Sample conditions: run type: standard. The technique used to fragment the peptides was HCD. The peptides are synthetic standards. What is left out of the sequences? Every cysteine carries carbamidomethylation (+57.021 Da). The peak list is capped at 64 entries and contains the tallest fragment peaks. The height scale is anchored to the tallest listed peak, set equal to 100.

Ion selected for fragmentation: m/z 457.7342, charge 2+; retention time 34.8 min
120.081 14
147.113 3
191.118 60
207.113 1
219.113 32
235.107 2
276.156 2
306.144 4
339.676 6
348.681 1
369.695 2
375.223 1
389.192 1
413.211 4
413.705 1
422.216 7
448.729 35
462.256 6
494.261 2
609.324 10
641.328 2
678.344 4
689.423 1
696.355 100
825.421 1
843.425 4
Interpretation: AFSFSVEK - secure, 99%
Mods: none | Error: -0.7 ppm | Matched intensity: 97% | Backbone bonds with an ion: 7 of 7 | Precursor neutral mass: 913.454 Da | Order not shown by the fragments: none
Identified fragments:
y1+ 147.113
y2+ 276.156
y3+ 375.223
y4+ 462.256
y5+ 609.324
y6+ 696.355
y6++ 348.681
y7+ 843.425
y7++ 422.216
b2+ 219.113
b3+ 306.144
y6-H2O+ 678.344
y6-H2O++ 339.676
y7-H2O+ 825.421
y7-H2O++ 413.211
y7-NH3++ 413.705
a2+ 191.118
p-H2O++ 448.729
int FS-CO 207.113
int FS 235.107
Imm-F 120.081